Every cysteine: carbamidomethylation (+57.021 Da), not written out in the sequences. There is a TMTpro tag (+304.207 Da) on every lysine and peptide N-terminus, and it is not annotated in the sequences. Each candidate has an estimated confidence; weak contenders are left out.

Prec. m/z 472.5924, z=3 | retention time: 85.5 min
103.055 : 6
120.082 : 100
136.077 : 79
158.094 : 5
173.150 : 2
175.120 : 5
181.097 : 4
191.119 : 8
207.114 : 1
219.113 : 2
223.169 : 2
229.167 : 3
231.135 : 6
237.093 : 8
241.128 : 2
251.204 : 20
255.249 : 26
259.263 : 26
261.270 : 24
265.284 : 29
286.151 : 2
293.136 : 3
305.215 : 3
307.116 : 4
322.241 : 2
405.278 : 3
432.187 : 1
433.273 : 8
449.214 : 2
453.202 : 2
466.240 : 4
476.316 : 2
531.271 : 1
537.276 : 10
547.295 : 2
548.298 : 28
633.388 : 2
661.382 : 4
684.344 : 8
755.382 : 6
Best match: QDIAFAYQR [0.99]
Modifications: only the fixed ones; Calculated mass: 1414.7530 Da; Precursor mass error: +1.7 ppm; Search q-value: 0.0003
Peak labels: 120.082 imm F, 136.077 imm Y, 158.094 y1-17, 175.120 y1, 191.119 int. AF-28, 219.113 int. AF, 286.151 y2-17, 305.215 tag ion, 405.278 a1, 433.273 b1, 449.214 y3-17, 466.240 y3, 531.271 b2-17, 537.276 y4, 548.298 b2, 633.388 a3, 661.382 b3, 684.344 y5, 755.382 y6

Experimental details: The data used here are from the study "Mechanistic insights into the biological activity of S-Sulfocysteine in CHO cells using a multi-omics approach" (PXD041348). Sample organism: Cricetulus griseus. Conditions of this sample: run type: fraction series; strain: CHO-K1 GS; material: cells; extract: tryptic peptides, high pH reversed-phase fraction; fraction: fraction 2. The enzyme used for digestion was trypsin. Measured on timsTOF Pro.